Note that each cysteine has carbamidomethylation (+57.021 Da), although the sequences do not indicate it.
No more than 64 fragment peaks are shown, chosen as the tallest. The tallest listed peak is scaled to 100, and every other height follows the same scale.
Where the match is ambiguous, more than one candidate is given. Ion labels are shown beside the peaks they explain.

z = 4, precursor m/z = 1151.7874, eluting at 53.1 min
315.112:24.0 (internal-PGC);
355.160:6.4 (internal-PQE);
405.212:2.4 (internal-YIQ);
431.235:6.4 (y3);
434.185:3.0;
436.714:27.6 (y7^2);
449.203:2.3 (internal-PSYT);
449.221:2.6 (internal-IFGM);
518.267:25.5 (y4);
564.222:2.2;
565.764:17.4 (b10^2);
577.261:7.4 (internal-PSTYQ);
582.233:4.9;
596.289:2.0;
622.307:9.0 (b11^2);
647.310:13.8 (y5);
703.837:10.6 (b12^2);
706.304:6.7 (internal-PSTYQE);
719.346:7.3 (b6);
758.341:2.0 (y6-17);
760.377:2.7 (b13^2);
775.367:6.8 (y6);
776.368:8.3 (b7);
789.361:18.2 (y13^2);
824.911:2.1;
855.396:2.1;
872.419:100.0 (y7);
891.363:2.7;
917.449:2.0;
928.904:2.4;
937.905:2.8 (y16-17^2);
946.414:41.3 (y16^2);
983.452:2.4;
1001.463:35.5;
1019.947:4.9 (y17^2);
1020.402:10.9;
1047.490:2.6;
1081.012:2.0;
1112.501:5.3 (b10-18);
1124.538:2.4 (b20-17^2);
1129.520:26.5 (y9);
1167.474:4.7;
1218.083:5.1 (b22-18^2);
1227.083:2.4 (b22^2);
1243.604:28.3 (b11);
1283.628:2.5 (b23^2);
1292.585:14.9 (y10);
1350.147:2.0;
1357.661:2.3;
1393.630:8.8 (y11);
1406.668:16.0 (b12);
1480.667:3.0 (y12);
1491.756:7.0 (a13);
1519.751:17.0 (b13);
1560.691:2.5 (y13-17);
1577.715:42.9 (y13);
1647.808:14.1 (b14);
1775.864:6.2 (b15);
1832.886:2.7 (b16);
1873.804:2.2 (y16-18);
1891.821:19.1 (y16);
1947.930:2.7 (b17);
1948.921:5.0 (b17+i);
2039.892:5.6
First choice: RPSYTNGPQEIYIQQGN(+0.98)GIFGMIFPGCPSTYQEPQESQQR
Estimated confidence: highly likely
Modifications: deamidation on N17
Chemical formula: C201H299N55O66S2
Calculated monoisotopic mass: 4603.1173 Da
Backbone bonds with an ion: 23 of 39
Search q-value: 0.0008
Protein match: Glycinin G2 (GY2, P04405)
Observed mass: 4603.120 Da

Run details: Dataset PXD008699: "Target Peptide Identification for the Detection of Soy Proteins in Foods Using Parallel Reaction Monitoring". Sample organism: Glycine max. Soy ingredients extracted in 50 mM Tris-HCl pH 8.6 with 6 M urea, 20 mM DTT, 1% PVPP; in-solution trypsin digestion, C18 spin column cleanup; LC-MS/MS top 10 data-dependent acquisition on Q Exactive Plus Orbitrap. Conditions of this sample: material: seed (soy ingredient); extract: Tris-HCl urea DTT PVPP buffer, tryptic digest. Protease used: trypsin. The fragmentation method was HCD.